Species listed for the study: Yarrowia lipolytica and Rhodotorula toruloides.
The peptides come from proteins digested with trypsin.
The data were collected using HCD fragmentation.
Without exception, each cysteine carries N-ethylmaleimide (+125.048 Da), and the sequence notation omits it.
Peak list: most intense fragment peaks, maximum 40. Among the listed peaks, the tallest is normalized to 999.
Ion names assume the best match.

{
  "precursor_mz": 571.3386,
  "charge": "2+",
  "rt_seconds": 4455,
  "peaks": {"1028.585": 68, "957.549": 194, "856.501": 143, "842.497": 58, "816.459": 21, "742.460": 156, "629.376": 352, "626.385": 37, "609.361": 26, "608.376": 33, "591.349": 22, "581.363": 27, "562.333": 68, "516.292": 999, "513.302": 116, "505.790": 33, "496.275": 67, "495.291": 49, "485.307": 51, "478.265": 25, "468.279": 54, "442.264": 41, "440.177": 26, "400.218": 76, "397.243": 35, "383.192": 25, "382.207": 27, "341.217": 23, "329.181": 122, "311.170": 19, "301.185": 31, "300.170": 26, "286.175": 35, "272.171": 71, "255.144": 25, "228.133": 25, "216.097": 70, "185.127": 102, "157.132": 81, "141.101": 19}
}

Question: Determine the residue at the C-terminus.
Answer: Arginine, R.

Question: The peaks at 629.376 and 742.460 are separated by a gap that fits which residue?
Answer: Peak-to-peak difference 113.084; matches leucine or isoleucine (L/I), residue mass 113.084.

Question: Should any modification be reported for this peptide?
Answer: None.

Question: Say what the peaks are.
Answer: y2 +PR 272.17, y4 +PF 516.29, y5 +I 629.38, y6 +L 742.46, y7 +N 856.50, y8 +T 957.55, y9 +A 1028.59, b2 +LA 185.13, b3 +T 286.18, b4 +N 400.22, b5 +L 513.30, b6 +I 626.39, y2-NH3 255.14, y9-H2O++ 505.79, b4-H2O 382.21, b4-NH3 383.19, b5-H2O 495.29, b5-NH3 496.28, b6-H2O 608.38, b6-NH3 609.36, a2 157.13, a5 485.31, precursor-H2O++ 562.33, internal-TN 216.10, internal-NL 228.13, internal-TNL-H2O 311.17, internal-TNL 329.18, internal-NLI 341.22, internal-TNLI 442.26

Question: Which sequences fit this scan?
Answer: LATNLIPFPR
Assignment confidence: 99%

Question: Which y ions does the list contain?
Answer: y2, y4, y5, y6, y7, y8 and y9.

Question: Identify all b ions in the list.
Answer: b2, b3, b4, b5 and b6.

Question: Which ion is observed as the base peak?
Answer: The peak at m/z 516.292 is y4: the last 4 residues (PFPR), charge 1+.

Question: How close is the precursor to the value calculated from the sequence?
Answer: Calculated m/z: 571.3400; error: -2.5 ppm.